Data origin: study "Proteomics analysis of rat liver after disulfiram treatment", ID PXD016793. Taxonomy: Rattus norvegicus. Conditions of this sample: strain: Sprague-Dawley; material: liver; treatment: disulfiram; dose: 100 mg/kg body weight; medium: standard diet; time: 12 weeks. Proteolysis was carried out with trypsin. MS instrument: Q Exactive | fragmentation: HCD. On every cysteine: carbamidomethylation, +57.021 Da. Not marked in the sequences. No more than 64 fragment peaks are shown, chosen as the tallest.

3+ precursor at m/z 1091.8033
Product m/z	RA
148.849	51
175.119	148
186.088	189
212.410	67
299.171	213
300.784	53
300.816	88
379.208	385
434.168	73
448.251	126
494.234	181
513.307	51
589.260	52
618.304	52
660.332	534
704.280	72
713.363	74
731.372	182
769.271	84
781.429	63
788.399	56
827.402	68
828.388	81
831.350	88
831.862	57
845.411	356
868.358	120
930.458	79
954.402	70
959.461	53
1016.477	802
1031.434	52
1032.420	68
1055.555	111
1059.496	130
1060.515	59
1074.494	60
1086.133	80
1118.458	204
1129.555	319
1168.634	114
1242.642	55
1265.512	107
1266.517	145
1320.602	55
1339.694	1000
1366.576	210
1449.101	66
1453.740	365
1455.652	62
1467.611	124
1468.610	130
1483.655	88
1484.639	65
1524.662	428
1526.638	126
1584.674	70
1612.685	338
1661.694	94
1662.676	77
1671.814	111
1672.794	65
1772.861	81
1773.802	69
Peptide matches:
* SSEERDLIESSSYEHGTTFSYVCDDGFR | 99%
Modifications: only the fixed ones | Molecular formula: C138H201N37O54S | Calculated mass: 3272.3840 Da | Mass error: +1.2 ppm | Backbone bonds with an ion: 17 of 27 | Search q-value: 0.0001
Marked peaks:
| m/z | ion |
|---|---|
| 175.12 | y1 |
| 379.21 | y3 |
| 494.23 | y4 |
| 589.26 | b5 |
| 704.28 | b6 |
| 831.35 | y14(2+) |
| 868.36 | y7 |
| 930.46 | b8 |
| 954.40 | b17(2+) |
| 1031.43 | y8 |
| 1059.50 | b9 |
| 1086.13 | precursor-17(3+) |
| 1118.46 | y9 |
| 1265.51 | y10 |
| 1266.52 | y10 isotope |
| 1320.60 | b12 |
| 1366.58 | y11 |
| 1455.65 | a13 |
| 1467.61 | y12 |
| 1468.61 | y12 isotope |
| 1483.66 | b13 |
| 1524.66 | y13 |
| 1584.67 | y27-18(2+) |
| 1612.69 | b14 |
| 1661.69 | y14 |
Probably co-isolated: GQILTM(ox)ANPIIGNGGAPDTTAR, 2+, precursor 1092.56. Ions: b2 186.09, b3 299.17, y4 448.25, y6 660.33, b7 731.37, y9 845.41, y11 1016.48, b10 1055.56, y12 1129.56, b11 1168.63, y13 1242.64, b13 1339.69, b15 1453.74, y17 1671.81, y18 1772.86